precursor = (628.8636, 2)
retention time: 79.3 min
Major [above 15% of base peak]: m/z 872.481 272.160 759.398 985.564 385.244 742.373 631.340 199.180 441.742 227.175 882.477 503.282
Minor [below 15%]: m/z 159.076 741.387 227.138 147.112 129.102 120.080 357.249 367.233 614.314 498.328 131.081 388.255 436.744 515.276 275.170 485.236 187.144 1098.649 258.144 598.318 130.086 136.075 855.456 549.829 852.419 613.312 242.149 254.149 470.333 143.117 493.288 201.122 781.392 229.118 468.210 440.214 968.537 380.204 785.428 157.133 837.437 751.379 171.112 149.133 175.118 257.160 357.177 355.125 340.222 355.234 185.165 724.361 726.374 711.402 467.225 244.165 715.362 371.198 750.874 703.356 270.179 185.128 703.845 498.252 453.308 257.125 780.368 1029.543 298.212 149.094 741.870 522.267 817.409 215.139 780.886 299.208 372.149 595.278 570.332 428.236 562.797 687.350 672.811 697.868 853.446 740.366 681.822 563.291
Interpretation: SAILIQQDLQK, probability 99%
Elemental formula: C55H97N15O18
Theoretical neutral mass: 1255.7136 Da
Error: -0.8 ppm
Neutral mass: 1255.713 Da
Order not shown by the fragments: S1-A2
Peak identities:
y1-H2O 129.10
y1-NH3 130.09
a2 131.08
y1 147.11
int AI-CO 157.13
b2 159.08
int AI 185.13
int IL-CO 199.18
int DL-CO 201.12
int IL 227.18
int DL 229.12
int IQ 242.15
a3 244.17
b3-H2O 254.15
int QQ 257.13
y2-H2O 257.16
y2-NH3 258.14
b3 272.16
y2 275.17
int AIL 298.21
int LIQ 355.23
int QDL 357.18
a4 357.25
b4-H2O 367.23
y6-H2O++ 371.20
int QQD 372.15
y6++ 380.20
b4 385.24
y3 388.26
y7-NH3++ 428.24
y7++ 436.74
a5 470.33
int IQQD 485.24
y8++ 493.29
b5 498.33
y4 503.28
y9++ 549.83
y5-NH3 614.31
y5 631.34
y6-H2O 741.39
y6-NH3 742.37
y6 759.40
y7-NH3 855.46
y7 872.48
y8-NH3 968.54
y8 985.56
y9 1098.65

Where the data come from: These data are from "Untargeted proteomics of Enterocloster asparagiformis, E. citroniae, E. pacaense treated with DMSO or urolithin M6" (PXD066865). Sample conditions: material: cell lysate; treatment: vehicle (DMSO); time: 4 h. Protein cleavage by trypsin. The mass spectrometer used for acquisition was Orbitrap Fusion.